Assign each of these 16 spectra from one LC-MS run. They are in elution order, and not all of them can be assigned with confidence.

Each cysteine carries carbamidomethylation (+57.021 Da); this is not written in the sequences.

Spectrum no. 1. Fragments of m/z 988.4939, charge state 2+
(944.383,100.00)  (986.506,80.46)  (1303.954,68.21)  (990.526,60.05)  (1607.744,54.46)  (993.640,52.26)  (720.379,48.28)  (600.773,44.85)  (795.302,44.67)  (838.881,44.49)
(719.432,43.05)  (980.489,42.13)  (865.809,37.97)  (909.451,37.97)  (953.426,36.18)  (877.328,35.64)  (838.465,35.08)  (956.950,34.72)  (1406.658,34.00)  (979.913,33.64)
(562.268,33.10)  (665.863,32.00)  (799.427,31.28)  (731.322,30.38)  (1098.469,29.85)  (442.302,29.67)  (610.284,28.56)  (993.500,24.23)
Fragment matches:
720.379  y6
1406.658  y12
799.427  b8
First choice: KAAVAETQNDEVIEETTK
Probability: 60%
Could also be: something else [40%]

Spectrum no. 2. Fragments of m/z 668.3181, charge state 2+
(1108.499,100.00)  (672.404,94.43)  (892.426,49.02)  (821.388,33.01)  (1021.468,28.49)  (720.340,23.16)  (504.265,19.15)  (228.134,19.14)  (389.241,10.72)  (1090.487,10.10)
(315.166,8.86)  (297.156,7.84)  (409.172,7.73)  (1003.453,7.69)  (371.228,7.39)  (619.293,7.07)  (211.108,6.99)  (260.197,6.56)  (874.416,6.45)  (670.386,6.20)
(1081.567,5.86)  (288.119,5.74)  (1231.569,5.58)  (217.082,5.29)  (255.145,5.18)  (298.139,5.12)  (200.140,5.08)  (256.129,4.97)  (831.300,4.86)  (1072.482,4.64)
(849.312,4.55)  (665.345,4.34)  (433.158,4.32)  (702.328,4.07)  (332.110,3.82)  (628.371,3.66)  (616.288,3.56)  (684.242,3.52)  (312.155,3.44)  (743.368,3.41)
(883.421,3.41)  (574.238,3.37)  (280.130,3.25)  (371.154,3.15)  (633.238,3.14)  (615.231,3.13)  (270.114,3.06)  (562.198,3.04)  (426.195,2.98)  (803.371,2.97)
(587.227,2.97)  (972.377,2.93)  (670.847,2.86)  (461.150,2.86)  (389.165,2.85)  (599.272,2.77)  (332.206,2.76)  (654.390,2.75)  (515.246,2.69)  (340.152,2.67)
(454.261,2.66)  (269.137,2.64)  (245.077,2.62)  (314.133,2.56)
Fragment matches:
260.197  y2
389.241  y3
504.265  y4
619.293  y5
720.340  y6
821.388  y7
892.426  y8
1021.468  y9
1108.499  y10
228.134  b2
315.166  b3
515.246  b5
616.288  b6
371.228  y3-H2O
702.328  y6-H2O
803.371  y7-H2O
874.416  y8-H2O
1003.453  y9-H2O
1090.487  y10-H2O
211.108  b2-NH3
297.156  b3-H2O
298.139  b3-NH3
426.195  b4-H2O
599.272  b6-NH3
200.140  a2
217.082  internal SE
245.077  internal DE
288.119  internal SEA
332.110  internal TDD
389.165  internal SEAT
433.158  internal TTDD
461.150  internal TDDE
First choice: NLSEATTDDELK
Probability: 99%
Could also be: none close

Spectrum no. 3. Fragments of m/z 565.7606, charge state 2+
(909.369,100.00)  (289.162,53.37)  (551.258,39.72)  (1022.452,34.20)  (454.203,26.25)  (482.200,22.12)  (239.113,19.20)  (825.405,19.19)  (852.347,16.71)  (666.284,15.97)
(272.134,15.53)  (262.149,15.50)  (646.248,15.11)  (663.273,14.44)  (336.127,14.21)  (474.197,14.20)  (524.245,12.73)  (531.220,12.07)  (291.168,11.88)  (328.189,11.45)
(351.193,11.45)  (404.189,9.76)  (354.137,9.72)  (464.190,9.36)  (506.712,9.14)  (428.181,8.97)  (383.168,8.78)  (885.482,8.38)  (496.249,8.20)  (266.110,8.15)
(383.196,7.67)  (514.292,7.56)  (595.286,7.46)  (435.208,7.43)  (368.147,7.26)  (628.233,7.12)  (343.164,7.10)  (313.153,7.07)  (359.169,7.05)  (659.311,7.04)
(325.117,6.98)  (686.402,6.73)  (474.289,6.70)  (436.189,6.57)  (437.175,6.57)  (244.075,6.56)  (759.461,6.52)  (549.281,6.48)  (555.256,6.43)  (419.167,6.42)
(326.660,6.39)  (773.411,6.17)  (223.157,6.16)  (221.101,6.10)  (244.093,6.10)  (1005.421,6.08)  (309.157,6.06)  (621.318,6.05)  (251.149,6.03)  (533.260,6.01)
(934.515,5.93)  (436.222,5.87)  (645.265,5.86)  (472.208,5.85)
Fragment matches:
262.149  y2
524.245  y4
825.405  y7
359.169  y3-H2O
First choice: SAM[Oxidation]STLFDSR
Probability: 90%
Could also be: none close

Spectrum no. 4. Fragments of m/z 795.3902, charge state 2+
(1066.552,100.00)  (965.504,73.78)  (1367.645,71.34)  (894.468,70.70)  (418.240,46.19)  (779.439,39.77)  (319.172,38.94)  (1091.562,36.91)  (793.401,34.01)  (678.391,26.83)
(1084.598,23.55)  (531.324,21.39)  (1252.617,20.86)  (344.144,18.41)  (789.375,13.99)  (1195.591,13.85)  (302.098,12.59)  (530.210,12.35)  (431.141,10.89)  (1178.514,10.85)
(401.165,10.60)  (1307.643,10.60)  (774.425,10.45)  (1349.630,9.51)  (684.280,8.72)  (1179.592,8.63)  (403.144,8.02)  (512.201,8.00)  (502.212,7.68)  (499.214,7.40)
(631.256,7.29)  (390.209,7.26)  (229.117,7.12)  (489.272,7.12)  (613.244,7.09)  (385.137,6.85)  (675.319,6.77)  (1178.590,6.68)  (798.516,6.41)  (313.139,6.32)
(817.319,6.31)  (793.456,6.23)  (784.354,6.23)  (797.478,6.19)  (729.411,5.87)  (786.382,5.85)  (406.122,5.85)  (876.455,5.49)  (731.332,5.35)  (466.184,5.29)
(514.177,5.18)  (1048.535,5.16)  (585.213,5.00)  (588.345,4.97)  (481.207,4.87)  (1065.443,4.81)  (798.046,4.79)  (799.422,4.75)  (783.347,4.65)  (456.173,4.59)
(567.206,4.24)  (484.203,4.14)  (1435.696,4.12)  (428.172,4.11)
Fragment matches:
390.209  y4
489.272  y5
588.345  y6
774.425  y7
1091.562  y10
1178.590  y11
1307.643  y12
1435.696  y13
499.214  b5
481.207  b5-H2O
786.382  p-H2O++
1179.592  y11 isotope
First choice: GPQESPGYWVVSGAR
Probability: 90%
Could also be: none close

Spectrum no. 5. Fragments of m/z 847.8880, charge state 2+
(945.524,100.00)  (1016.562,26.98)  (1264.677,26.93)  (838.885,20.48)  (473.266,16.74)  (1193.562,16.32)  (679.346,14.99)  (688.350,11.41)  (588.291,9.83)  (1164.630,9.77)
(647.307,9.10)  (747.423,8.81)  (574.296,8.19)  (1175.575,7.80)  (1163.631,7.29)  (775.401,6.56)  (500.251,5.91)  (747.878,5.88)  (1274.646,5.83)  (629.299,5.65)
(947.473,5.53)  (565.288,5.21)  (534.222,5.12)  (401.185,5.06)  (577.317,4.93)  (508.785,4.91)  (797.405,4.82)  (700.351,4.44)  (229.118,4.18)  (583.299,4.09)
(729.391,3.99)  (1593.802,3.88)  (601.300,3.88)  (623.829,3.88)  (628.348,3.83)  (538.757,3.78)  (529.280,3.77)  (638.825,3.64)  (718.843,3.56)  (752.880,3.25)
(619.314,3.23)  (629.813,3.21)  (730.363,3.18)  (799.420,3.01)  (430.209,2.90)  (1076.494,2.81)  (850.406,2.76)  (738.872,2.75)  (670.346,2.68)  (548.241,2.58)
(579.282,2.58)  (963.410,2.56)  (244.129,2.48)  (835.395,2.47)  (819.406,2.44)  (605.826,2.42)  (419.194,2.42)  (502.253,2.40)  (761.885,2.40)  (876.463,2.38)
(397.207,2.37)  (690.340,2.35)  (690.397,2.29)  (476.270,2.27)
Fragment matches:
397.207  y3
835.395  y7
1193.562  y10
718.843  y12++
1175.575  y10-H2O
588.291  y10-H2O++
838.885  p-H2O++
First choice: EEDKPNFFGSFYSK
Probability: 90%
Could also be: none close
Likely co-fragmented peptide: VETGM[Oxidation]IKPGM[Oxidation]VVTFAPTGLTTEVK (3+), giving b2 229.118, y4 476.270, b5 534.222, y5 577.317, b6 647.307, y7 747.423, b7 775.401, y9 945.524, y10 1016.562, y11 1163.631, y12 1264.677, b12 1274.646, b15 1593.802

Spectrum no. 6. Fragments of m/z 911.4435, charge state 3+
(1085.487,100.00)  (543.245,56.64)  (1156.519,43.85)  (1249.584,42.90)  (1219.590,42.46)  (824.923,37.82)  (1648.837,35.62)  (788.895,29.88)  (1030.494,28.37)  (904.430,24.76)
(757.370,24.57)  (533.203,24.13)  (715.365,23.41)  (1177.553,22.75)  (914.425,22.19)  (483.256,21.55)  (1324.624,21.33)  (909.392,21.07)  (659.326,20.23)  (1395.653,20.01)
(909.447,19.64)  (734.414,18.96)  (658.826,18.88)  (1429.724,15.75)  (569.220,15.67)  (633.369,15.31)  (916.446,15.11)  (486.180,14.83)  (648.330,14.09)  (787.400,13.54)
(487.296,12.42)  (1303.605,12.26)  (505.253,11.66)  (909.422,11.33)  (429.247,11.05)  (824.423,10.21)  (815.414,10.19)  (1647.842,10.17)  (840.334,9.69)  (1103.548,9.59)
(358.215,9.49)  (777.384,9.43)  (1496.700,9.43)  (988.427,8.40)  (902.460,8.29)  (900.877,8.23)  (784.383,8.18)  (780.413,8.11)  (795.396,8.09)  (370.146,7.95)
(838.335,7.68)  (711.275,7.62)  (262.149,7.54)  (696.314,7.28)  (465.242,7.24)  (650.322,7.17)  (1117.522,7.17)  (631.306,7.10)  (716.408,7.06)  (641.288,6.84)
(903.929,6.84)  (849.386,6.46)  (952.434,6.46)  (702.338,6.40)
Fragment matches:
262.149  y2
641.288  y5
988.427  y8
1085.487  y9
543.245  y9++
1156.519  y10
1303.605  y11
757.370  y13++
1249.584  y23++
633.369  b6
734.414  b7
1219.590  b12
658.826  b13++
1429.724  b14
715.365  b14++
788.895  b15++
1647.842  b16
824.423  b16++
1496.700  y13-NH3
849.386  y15-H2O++
716.408  b7-H2O
815.414  b16-H2O++
429.247  internal PLFA
486.180  internal PADSD
659.326  b13++ isotope
First choice: HPSIVVTPADSDPLFAPPSYYSESR
Probability: 90%
Could also be: none close

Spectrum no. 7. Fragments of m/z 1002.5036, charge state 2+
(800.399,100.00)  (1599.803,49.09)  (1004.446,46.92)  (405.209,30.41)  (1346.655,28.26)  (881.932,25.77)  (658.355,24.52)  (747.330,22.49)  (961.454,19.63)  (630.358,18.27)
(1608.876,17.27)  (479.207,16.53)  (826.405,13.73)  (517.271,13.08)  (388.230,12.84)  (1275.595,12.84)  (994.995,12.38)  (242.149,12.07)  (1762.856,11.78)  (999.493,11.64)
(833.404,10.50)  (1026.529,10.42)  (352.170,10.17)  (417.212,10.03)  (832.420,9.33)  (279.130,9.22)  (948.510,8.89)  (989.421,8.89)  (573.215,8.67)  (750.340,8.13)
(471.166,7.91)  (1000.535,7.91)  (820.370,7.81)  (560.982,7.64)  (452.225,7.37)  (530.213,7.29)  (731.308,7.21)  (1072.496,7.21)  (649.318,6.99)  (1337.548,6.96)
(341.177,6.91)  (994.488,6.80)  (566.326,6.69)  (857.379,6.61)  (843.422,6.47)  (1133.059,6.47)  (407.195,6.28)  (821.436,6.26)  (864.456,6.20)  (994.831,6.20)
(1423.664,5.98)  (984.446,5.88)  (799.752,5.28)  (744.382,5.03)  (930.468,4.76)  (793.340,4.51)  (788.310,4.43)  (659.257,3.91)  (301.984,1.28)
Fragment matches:
388.230  y3
517.271  y4
630.358  y5
832.420  y7
961.454  y8
1346.655  y12
1599.803  y15
800.399  y15++
1762.856  y16
881.932  y16++
242.149  b2
405.209  b3
658.355  b6
843.422  b8
930.468  b9
826.405  b8-NH3
1026.529  b10-NH3
417.212  internal YPGV
First choice: IQYPGVANSIESDIENVR
Probability: 99%
Could also be: none close

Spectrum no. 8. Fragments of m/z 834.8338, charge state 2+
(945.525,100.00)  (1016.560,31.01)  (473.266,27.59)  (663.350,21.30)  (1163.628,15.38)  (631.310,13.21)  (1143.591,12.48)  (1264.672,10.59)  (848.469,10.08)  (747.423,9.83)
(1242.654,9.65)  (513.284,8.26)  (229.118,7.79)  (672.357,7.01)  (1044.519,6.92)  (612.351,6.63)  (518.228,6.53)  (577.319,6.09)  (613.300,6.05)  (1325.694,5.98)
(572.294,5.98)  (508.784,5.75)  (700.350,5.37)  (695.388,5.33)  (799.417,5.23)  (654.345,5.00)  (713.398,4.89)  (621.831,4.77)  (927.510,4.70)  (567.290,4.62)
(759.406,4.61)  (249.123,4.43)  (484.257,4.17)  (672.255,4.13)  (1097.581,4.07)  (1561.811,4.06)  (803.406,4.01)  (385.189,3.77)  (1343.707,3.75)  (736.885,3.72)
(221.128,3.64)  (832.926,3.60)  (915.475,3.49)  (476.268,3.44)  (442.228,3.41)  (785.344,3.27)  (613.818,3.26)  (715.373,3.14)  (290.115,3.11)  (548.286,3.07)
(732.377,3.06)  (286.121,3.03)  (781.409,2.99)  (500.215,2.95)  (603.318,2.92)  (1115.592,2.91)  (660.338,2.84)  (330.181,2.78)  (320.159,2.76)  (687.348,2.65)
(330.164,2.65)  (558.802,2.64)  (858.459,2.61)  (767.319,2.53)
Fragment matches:
672.255  b8
785.344  b9
767.319  b9-H2O
First choice: GGDNGGDVIDADFTDSN
Probability: 60%
Could also be: something else [40%]

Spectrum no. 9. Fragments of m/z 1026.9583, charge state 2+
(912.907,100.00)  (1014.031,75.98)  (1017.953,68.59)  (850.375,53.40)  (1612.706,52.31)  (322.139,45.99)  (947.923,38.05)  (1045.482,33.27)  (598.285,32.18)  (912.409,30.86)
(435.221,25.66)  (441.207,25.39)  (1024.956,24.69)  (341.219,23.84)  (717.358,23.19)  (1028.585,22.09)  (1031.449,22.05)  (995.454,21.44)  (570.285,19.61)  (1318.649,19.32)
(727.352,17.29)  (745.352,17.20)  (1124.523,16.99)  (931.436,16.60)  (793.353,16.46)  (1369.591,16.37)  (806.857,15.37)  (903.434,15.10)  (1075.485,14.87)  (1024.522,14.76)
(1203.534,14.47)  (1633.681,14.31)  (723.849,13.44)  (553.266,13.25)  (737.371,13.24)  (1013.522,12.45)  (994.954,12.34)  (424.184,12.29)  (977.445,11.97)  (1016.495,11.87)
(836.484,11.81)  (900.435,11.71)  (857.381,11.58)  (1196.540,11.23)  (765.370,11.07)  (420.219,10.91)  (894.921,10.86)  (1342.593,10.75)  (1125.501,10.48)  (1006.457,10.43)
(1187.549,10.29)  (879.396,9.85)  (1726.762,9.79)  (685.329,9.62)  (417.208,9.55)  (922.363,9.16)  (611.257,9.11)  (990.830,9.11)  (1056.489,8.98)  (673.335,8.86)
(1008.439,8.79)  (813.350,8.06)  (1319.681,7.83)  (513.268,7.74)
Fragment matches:
420.219  y3
793.353  y6
850.375  y7
1125.501  y9
1196.540  y10
1612.706  y14
806.857  y14++
1726.762  y15
912.409  y16++
947.923  y17++
441.207  b5
685.329  b7
857.381  b9
1075.485  b11
1203.534  b12
1633.681  b16
424.184  b5-NH3
994.954  p-CH4SO++
1017.953  p-H2O++
995.454  p-CH4SO++ isotope
First choice: ASAPNPFGDAFQGPEM[Oxidation]WSK
Probability: 99%
Could also be: none close

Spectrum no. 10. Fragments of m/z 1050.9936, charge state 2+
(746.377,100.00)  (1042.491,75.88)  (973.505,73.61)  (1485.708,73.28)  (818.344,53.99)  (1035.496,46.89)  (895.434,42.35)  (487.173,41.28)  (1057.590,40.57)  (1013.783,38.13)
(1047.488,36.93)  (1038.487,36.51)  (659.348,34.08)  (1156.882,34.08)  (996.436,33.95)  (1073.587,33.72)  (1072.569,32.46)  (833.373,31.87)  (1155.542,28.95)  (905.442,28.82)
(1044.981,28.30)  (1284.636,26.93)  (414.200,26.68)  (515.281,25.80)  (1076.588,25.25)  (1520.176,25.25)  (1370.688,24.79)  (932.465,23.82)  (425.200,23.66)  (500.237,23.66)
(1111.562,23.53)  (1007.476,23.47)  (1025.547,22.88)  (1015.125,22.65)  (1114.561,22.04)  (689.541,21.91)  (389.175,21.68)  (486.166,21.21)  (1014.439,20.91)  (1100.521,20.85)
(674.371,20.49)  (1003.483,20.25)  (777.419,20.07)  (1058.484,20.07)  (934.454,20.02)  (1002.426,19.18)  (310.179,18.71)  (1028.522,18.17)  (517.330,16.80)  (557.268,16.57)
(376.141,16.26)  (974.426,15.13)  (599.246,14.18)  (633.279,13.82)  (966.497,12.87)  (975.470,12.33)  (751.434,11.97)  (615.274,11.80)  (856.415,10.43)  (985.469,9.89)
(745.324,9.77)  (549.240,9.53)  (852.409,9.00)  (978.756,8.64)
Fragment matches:
310.179  y2
425.200  y3
895.434  y7
1042.491  y8
1370.688  y11
1485.708  y12
818.344  b7
486.166  b4-NH3
599.246  b5-NH3
First choice: QDCVLDSQLFEEIVDYK
Probability: 90%
Could also be: none close

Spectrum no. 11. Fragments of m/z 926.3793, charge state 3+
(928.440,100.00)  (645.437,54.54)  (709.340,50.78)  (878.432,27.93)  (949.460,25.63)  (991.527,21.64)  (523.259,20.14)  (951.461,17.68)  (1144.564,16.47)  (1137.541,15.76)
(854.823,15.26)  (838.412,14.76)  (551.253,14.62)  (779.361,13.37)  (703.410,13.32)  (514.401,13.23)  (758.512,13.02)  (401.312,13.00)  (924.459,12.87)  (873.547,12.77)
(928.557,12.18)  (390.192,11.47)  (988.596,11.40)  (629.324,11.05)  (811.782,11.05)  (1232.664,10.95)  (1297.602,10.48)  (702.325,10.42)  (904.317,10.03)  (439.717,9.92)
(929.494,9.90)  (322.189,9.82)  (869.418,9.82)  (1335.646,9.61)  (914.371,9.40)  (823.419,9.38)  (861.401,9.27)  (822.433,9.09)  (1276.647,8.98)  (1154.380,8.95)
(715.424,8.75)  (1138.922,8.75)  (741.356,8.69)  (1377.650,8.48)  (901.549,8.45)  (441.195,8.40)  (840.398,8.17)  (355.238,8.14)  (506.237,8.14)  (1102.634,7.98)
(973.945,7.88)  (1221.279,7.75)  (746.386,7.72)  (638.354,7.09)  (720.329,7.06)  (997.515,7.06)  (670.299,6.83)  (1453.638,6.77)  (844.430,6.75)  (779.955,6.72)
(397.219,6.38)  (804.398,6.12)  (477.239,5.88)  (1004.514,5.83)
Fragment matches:
322.189  y2
523.259  y4
709.340  y5
822.433  y6
951.461  y7
1137.541  y8
670.299  y10++
1453.638  y11
1154.380  b11
506.237  y4-NH3
804.398  y6-H2O
First choice: SEGDSMDDTSEGLNDSWELWNSFR
Probability: 90%
Could also be: none close

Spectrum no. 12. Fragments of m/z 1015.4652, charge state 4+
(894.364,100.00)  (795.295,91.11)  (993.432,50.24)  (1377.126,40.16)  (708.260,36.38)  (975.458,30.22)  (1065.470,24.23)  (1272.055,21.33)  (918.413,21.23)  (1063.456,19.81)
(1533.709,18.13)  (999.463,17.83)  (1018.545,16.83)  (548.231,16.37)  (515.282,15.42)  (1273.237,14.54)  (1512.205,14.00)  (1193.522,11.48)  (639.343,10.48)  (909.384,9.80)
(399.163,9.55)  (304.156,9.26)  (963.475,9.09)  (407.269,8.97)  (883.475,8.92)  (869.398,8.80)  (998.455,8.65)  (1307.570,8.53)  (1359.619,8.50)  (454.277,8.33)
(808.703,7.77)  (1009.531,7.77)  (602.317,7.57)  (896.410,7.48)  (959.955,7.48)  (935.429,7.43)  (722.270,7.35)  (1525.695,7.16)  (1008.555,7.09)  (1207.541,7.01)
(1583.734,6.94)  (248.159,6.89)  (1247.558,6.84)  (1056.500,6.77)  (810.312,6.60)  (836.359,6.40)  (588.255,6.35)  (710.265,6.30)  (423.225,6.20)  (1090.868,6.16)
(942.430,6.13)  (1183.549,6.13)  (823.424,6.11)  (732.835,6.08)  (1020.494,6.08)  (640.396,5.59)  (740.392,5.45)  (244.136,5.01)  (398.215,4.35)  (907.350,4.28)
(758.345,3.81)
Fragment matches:
548.231  y4
708.260  y5
795.295  y6
894.364  y7
993.432  y8
1193.522  y10
959.955  b16++
1377.126  b24++
918.413  b24+++
1533.709  b27++
588.255  y10-H2O++
423.225  internal PIPD
First choice: EIPIPDQMDIYHLSHEIEATDMSSLEAVVSCDEER
Probability: 90%
Could also be: none close

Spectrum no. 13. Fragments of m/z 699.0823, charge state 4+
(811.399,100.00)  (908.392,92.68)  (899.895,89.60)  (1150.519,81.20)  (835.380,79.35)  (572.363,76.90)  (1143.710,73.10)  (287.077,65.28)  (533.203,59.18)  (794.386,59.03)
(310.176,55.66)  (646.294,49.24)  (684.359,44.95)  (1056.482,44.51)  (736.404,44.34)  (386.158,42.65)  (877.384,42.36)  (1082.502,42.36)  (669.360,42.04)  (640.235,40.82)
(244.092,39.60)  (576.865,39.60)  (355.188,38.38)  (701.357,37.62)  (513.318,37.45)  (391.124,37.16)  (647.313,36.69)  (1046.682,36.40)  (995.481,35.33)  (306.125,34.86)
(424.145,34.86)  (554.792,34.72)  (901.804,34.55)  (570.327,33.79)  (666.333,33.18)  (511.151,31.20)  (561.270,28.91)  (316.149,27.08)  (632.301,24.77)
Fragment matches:
310.176  y2
811.399  y6
533.203  b4
646.294  b5
908.392  b7
1150.519  b9
835.380  b13++
899.895  b14++
1056.482  b17++
794.386  y6-NH3
386.158  b3-H2O
First choice: HHEEIFDLEKEFDEALEQLMYK
Probability: 90%
Could also be: none close

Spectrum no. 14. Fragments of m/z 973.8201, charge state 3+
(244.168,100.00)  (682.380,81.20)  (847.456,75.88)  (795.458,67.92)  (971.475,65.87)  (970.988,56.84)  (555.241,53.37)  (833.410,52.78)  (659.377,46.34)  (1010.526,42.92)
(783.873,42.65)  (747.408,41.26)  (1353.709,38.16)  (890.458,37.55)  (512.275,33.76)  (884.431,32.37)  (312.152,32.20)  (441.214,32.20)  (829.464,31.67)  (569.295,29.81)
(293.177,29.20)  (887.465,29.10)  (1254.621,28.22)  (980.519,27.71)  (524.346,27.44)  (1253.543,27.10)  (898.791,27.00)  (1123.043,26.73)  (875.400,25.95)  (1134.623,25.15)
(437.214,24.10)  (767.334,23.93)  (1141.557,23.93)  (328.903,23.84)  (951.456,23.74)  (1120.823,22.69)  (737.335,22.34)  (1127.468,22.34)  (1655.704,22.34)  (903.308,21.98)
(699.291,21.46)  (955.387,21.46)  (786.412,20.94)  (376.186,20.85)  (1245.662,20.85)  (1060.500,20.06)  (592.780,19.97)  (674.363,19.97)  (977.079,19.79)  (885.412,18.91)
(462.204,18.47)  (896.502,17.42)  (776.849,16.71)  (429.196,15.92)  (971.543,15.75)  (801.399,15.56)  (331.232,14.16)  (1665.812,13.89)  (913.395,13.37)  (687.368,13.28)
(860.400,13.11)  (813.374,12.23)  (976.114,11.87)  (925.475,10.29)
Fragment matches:
244.168  y2
659.377  y7
847.456  y9
1010.526  y10
1141.557  y11
1254.621  y12
1353.709  y13
555.241  b5
913.395  b8
1665.812  b16
890.458  y18-NH3++
885.412  a8
First choice: ENPVDPNFPLSADVAVIMYTSGSTGLPK
Probability: 90%
Could also be: none close

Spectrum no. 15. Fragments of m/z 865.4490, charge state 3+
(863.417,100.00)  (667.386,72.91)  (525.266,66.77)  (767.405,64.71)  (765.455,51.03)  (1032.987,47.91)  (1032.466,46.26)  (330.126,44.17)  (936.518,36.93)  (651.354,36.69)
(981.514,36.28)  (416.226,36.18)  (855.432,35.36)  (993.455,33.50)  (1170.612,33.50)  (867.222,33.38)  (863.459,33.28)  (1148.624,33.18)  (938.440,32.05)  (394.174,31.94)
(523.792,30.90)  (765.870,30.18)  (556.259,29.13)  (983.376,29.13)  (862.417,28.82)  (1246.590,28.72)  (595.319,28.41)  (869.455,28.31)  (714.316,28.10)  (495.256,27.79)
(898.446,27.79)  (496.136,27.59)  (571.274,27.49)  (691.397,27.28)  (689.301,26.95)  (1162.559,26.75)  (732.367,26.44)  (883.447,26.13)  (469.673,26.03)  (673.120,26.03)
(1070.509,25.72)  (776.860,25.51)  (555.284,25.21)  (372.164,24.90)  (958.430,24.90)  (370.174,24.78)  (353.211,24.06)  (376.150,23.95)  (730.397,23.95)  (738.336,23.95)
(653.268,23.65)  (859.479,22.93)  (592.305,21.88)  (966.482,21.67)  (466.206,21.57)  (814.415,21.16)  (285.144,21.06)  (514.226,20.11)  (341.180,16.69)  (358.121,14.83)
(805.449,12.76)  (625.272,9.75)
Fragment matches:
595.319  y5
732.367  y6
330.126  b3
653.268  b5
525.266  b9++
1148.624  b10
767.405  b14++
814.415  y15-NH3++
625.272  a5
First choice: DDVWHALIVVISNASELHGYTVR
Probability: 90%
Could also be: none close

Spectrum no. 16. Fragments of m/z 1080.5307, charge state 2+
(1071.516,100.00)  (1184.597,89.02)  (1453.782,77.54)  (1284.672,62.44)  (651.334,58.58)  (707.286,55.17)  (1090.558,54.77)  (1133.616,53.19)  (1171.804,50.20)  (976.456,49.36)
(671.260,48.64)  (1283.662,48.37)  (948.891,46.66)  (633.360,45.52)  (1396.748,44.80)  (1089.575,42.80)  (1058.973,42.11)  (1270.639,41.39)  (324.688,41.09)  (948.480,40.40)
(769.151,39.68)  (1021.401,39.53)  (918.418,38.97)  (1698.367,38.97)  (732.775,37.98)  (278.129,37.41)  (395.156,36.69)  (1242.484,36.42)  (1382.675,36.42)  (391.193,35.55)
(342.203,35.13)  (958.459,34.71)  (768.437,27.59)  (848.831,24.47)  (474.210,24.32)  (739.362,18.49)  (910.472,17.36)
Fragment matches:
651.334  y5
1071.516  y8
1184.597  y9
1283.662  y10
1396.748  y11
1453.782  y12
707.286  b6
976.456  b9
958.459  b9-H2O
1284.672  y10 isotope
First choice: EEAETFGLVIYAWDEFLK
Probability: 90%
Could also be: none close

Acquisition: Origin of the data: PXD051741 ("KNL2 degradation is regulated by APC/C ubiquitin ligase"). The sample was prepared from Arabidopsis thaliana. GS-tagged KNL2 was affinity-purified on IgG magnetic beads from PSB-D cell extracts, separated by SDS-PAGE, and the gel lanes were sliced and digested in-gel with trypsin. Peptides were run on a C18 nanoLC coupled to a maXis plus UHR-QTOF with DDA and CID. Sample details: extract: IgG bead affinity purification, in-gel tryptic digest. Proteolytic enzyme: trypsin. The spectra were recorded on maXis.